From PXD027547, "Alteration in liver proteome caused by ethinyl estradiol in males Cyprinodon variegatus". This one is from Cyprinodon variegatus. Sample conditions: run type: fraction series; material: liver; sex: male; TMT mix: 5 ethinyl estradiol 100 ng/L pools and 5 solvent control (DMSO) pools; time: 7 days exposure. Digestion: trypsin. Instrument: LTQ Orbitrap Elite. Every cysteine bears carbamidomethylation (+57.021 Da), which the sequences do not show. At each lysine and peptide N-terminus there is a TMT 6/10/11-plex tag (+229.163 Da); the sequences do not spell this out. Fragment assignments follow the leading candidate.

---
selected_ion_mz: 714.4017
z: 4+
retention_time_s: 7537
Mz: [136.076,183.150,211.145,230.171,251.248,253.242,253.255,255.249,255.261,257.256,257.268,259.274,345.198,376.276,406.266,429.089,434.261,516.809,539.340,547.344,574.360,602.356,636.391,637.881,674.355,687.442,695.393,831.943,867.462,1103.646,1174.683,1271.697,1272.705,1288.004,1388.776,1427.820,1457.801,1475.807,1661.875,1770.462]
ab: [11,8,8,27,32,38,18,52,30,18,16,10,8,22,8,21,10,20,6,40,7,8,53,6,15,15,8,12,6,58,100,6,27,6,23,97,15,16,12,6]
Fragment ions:
- y1, 376.28
- y2, 539.34
- y3, 636.39
- b6 2+, 516.81
- b7, 1103.65
- b8, 1174.68
- b10, 1388.78
- b11, 1475.81
- b13, 1661.88
- y13-H2O 2+, 831.94
- y14-H2O 2+, 867.46
- b11-H2O, 1457.80
- imm. Y, 136.08
- intact tag, 230.17
Sequences that fit:
#1 KSESAAAAVDSADAPLYLPYK (highly likely, 90%)
PTMs: only the fixed ones
Elemental formula: C121[13C]12H211N26[15N]3O39
Precursor error: +1.6 ppm
Bonds covered: 9 of 20
Stretches of unproven order: K1-A6, V9-D10, A12-D13, A14-L18